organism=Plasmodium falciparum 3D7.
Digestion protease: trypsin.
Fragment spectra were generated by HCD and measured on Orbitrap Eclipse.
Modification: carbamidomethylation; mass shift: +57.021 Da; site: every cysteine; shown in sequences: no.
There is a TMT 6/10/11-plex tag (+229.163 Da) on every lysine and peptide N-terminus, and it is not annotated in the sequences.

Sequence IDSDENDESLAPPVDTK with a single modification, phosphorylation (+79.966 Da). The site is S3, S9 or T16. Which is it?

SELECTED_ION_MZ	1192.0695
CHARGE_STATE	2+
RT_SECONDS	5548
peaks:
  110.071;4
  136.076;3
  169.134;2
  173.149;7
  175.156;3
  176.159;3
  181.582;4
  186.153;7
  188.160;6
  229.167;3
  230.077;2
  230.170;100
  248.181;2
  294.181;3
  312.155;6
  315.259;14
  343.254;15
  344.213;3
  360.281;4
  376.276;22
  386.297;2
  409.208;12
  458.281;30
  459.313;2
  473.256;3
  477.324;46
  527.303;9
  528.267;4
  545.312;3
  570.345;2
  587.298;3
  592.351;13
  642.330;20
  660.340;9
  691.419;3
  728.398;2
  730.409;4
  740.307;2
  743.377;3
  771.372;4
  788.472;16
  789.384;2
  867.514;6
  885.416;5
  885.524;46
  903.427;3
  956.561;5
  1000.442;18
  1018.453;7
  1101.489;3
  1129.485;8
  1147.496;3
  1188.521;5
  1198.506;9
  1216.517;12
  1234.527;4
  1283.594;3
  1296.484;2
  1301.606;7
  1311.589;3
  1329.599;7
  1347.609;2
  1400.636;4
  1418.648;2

The modification must be on S9, not on S3, to fit b4 at 660.340, b6 at 903.427 and b7 at 1018.453. y2 at 477.324, y5 at 788.472 and y6 at 885.524 can be explained by S9 but not by T16. The modification lies on S9, hence IDSDENDES(+79.97)LAPPVDTK.

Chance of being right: 0.95
Assigned peaks:
mz,ion
376.276,y1
477.324,y2
592.351,y3
691.419,y4
788.472,y5
885.524,y6
956.561,y7
343.254,b1
458.281,b2
545.312,b3
660.340,b4
789.384,b5
903.427,b6
1018.453,b7
1147.496,b8
459.313,y2-H2O
867.514,y6-H2O
527.303,b3-H2O
642.330,b4-H2O
771.372,b5-H2O
885.416,b6-H2O
1000.442,b7-H2O
1129.485,b8-H2O
1216.517,b9-H3PO4
1296.484,b9-H2O
1329.599,b10-H3PO4
1400.636,b11-H3PO4
315.259,a1
230.077,internal-ND
294.181,internal-PPV
312.155,internal-PVD
409.208,internal-PPVD
230.170,whole tag